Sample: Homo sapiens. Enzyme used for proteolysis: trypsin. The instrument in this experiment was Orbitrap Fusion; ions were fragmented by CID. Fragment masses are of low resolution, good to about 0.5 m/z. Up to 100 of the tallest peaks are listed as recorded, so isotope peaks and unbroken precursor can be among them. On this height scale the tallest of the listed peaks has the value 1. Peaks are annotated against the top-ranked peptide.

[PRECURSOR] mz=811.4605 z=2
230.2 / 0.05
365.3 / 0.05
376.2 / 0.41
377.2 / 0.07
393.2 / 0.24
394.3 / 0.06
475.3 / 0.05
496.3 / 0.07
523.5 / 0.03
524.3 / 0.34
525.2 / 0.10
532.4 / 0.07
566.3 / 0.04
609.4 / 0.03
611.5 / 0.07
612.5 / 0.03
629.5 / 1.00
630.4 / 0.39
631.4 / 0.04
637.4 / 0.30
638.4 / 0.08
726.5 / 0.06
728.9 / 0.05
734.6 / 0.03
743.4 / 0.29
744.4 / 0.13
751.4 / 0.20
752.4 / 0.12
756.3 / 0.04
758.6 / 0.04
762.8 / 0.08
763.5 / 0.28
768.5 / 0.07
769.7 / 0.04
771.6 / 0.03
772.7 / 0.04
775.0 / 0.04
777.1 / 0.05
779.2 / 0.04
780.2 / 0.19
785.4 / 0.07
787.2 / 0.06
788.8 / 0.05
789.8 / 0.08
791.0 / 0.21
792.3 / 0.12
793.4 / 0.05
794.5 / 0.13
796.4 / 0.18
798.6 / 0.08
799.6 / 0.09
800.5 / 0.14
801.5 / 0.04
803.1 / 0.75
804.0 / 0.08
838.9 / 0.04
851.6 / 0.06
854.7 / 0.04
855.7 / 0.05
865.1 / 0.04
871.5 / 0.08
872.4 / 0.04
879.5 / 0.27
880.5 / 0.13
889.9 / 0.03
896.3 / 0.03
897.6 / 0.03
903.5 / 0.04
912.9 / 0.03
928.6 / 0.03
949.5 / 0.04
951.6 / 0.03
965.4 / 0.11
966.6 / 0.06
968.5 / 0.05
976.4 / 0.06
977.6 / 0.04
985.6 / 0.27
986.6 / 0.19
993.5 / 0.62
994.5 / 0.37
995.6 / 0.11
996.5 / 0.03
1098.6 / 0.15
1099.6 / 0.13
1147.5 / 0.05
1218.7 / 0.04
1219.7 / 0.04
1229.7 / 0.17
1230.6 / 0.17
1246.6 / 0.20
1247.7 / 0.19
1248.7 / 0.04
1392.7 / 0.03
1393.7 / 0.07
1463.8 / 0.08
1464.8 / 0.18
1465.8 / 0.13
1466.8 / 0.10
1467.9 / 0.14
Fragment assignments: 629.5 -> y4 | 993.5 -> b6 | 376.2 -> y1 | 630.4 -> y4 13C | 994.5 -> b6 13C | 524.3 -> b2 | 637.4 -> b3 | 743.4 -> y5 | 879.5 -> b5 | 985.6 -> y7 | 393.2 -> b1 | 1246.6 -> b9 | 751.4 -> b4 | 1247.7 -> b9 13C | 986.6 -> y7 13C | 1229.7 -> y9 | 1098.6 -> y8 | 744.4 -> y5 13C | 1099.6 -> y8 13C | 880.5 -> b5 13C | 752.4 -> b4 13C | 525.2 -> b2 13C | 871.5 -> y6 | 638.4 -> b3 13C | 611.5 -> y4-H2O | 377.2 -> y1 13C | 496.3 -> a2 | 532.4 -> y3 | 726.5 -> y5-NH3 | 394.3 -> b1 13C | 976.4 -> b6-NH3 | 968.5 -> y7-NH3 | 475.3 -> y2 | 1147.5 -> b8 | 365.3 -> a1 | 872.4 -> y6 13C | 1218.7 -> a9 | 977.6 -> b6-NH3 13C | 609.4 -> a3
Sequences that fit:
- [TMT6plex]-YMINQNPGVK[TMT6plex] 99%
Mods: a TMT 6/10/11-plex tag on the N-terminus and a TMT 6/10/11-plex tag on K10
Formula: C67[13C]8H122N16[15N]2O19S
Explained intensity: 58%
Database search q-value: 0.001
Protein: Nuclear pore complex protein Nup214 (NUP214, P35658)
Location: 402-411
Measured neutral mass: 1620.906 Da
Residues the ladder does not order: none